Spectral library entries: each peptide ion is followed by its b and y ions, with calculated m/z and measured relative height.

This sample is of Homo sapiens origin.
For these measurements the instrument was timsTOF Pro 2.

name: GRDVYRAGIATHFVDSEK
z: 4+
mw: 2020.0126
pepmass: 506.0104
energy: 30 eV
masses: [374.198,478.214,530.288,577.283,580.812,649.342,724.351,797.405,1203.600]
heights: [1000,596,753,706,527,719,582,726,568]
assignment: ["b6(2+)","y4","b10(2+)","y5","b11(2+)","b12(2+)","y6","y14(2+)","y11"]

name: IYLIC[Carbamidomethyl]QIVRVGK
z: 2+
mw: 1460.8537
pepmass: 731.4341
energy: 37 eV
masses: [277.155,303.203,390.239,459.304,503.323,558.372,663.353,671.456,791.412,799.515,904.496,959.545,1072.630,1159.666,1185.714,1258.734,1315.755,1348.777]
heights: [960,460,934,1000,350,491,345,451,230,447,279,894,367,40,115,93,133,239]
assignment: ["b2","y3","b3","y4","b4","y5","b5","y6","b6","y7","b7","y8","y9","b9","y10","b10","b11","y11"]

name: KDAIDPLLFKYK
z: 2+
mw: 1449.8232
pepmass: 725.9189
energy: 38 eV
masses: [310.176,315.166,428.250,438.271,543.277,585.340,698.424,753.414,866.498,908.560,1013.567,1023.587,1136.671,1141.662,1207.708,1322.735]
heights: [318,243,323,291,213,221,243,224,167,1000,334,121,89,305,81,140]
assignment: ["y2","b3","b4","y3","b5","y4","y5","b7","b8","y7","b9","y8","y9","b10","y10","y11"]

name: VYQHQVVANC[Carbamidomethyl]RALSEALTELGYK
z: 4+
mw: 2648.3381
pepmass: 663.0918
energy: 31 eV
masses: [310.176,367.198,412.232,427.730,480.282,609.324,656.315,710.372,713.854,725.899,755.383,770.396,813.912,823.456,854.452,862.935,878.433,894.493,898.454,913.952,947.988,970.494,997.522,1085.539]
heights: [265,720,910,688,608,381,370,1000,492,899,857,688,376,466,529,370,757,386,434,804,556,735,376,550]
assignment: ["y2","y3","y7(2+)","b7(2+)","y4","y5","b5","y6","b12(2+)","y13(2+)","b6","b13(2+)","b14(2+)","y7","b7","y15(2+)","b15(2+)","y8","y16(2+)","b16(2+)","y17(2+)","b17(2+)","y18(2+)","b19(2+)"]

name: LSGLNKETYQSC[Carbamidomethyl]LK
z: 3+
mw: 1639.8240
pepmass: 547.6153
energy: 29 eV
masses: [260.197,420.228,507.260,578.787,611.309,613.367,635.318,635.808,691.324,692.350,720.861,747.867,764.377,798.381,843.457,899.429,1006.520,1028.472,1156.567,1270.610,1381.642]
heights: [205,138,393,159,100,255,190,188,155,221,357,171,1000,194,180,182,328,217,217,54,79]
assignment: ["y2","y3","y4","y9(2+)","b11(2+)","b6","y5","y10(2+)","b12(2+)","y11(2+)","y12(2+)","b13(2+)","y13(2+)","y6","b8","y7","b9","y8","y9","y10","b12"]

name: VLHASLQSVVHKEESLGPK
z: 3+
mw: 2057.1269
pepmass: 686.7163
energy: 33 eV
masses: [244.166,251.155,350.219,414.271,418.735,421.256,501.303,508.288,512.775,562.309,586.333,621.372,630.346,650.380,719.388,749.430,759.388,775.930,819.446,836.462,854.965,879.481,887.483,923.495,935.531,980.037,1024.542,1034.599,1123.611,1222.679]
heights: [305,620,789,341,358,298,330,337,1000,477,484,197,287,262,419,330,244,774,455,351,903,244,355,319,219,394,265,151,552,140]
assignment: ["y2","y5(2+)","b3","y4","b8(2+)","b4","y5","b5","y9(2+)","y10(2+)","b11(2+)","b6","y6","b12(2+)","y13(2+)","b7","y7","y14(2+)","y15(2+)","b8","y16(2+)","b16(2+)","y8","y17(2+)","b9","y18(2+)","y9","b10","y10","y11"]

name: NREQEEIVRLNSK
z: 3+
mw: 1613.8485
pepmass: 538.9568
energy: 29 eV
masses: [348.188,393.672,400.194,415.266,461.272,479.788,528.253,544.309,577.799,608.338,617.373,634.341,657.295,672.859,691.363,716.441,734.879,750.910,786.338,829.525,899.422,958.568,998.490,1087.611]
heights: [574,611,254,504,459,496,180,115,291,316,180,369,385,545,873,295,1000,397,848,414,606,78,180,258]
assignment: ["y3","b6(2+)","b3","y7(2+)","y4","y8(2+)","b4","y9(2+)","b9(2+)","y10(2+)","y5","b10(2+)","b5","y11(2+)","b11(2+)","y6","b12(2+)","y12(2+)","b6","y7","b7","y8","b8","y9"]

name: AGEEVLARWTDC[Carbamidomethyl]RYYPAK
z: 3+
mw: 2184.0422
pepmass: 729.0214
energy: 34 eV
masses: [258.108,387.151,479.234,599.304,850.422,935.931,964.478,1019.976,1028.999,1228.596]
heights: [390,624,915,943,809,773,1000,894,745,475]
assignment: ["b3","b4","y7(2+)","b6","y13(2+)","b15(2+)","y15(2+)","b17(2+)","y16(2+)","b11"]

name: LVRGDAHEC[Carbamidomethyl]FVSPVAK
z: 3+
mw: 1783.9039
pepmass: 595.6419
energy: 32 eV
masses: [251.155,369.261,375.206,414.271,439.728,501.303,518.760,519.743,541.309,587.290,593.277,600.372,612.346,622.808,642.811,686.327,708.832,734.854,747.440,749.405,784.388,819.906,878.448,907.471,1036.513,1038.479,1284.615,1371.647]
heights: [535,419,604,470,419,461,747,1000,498,604,442,442,659,521,774,553,737,507,336,304,438,410,410,244,553,341,212,120]
assignment: ["y5(2+)","b3","b7(2+)","y4","b8(2+)","y5","y9(2+)","b9(2+)","b5","y10(2+)","b10(2+)","y6","b6","y11(2+)","b11(2+)","b12(2+)","y13(2+)","b13(2+)","y7","b7","b14(2+)","b15(2+)","b8","y8","y9","b9","b11","b12"]

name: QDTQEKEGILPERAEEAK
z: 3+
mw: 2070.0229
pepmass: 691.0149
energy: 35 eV
masses: [218.150,345.140,352.190,465.238,521.780,602.242,606.833,620.314,671.354,735.402,799.923,832.416,914.476,916.401,927.447,929.469,962.966,971.989,1029.485,1042.553,1142.569,1212.658]
heights: [425,570,246,938,425,458,995,737,743,1000,961,369,313,447,525,760,514,413,291,296,50,374]
assignment: ["y2","b3","y6(2+)","y8(2+)","y9(2+)","b5","y11(2+)","b11(2+)","y12(2+)","y13(2+)","y14(2+)","y7","y16(2+)","b8","b16(2+)","y8","b17(2+)","y17(2+)","b9","y9","b10","y11"]